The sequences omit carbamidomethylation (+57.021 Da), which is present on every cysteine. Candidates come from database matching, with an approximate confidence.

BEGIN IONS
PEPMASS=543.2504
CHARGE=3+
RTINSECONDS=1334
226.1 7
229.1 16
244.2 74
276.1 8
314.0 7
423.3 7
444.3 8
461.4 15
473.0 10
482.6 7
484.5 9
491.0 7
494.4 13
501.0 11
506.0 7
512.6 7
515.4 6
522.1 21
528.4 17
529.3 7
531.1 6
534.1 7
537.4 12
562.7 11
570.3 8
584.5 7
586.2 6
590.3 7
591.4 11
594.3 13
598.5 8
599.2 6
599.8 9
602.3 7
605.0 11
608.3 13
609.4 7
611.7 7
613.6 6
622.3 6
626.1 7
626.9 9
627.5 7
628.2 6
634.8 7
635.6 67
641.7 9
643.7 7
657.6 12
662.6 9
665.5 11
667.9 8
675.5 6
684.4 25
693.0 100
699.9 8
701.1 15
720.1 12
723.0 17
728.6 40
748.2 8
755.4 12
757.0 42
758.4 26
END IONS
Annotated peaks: [(276.1, "y2 +EK"), (461.4, "y4 +NA"), (608.3, "y5 +F"), (755.4, "y6 +F"), (635.6, "y10++"), (693.0, "y11++ +D"), (728.6, "y12++ +A"), (757.0, "y13++ +G"), (244.2, "b3 +N[Deamidated]GA"), (584.5, "b10++"), (641.7, "b11++ +N"), (590.3, "y5-H2O"), (591.4, "y5-NH3"), (226.1, "b3-H2O"), (667.9, "b12-H2O++"), (537.4, "precursor-H2O+++")]
Potential peptides:
  N[Deamidated]GADTREQFFNAEK | 90%
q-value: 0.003
From protein: Myosin-4 (unc-54, P02566)
Position in protein: 1672-1685
Species: Caenorhabditis elegans
Neutral mass: 1626.729 Da
Residues whose order the peaks leave open: T5-Q8, E13-K14

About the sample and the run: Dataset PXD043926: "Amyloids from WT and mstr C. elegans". Source species: Caenorhabditis elegans. The study profiles the amyloid proteome of Caenorhabditis elegans, comparing wild-type (N2) worms with an mstr strain. Amyloids were enriched from young adult worms and analysed by bottom-up proteomics. The sample: strain: N2; genotype: wild type; material: whole worms; time: young adult; extract: amyloid enrichment (water-recovered, NaCl-precipitated insoluble fraction). Proteins were subjected to digestion with trypsin. Tandem mass spectra were obtained on Orbitrap Fusion Lumos by means of HCD fragmentation. Expect fragment mass errors of up to 0.5 m/z.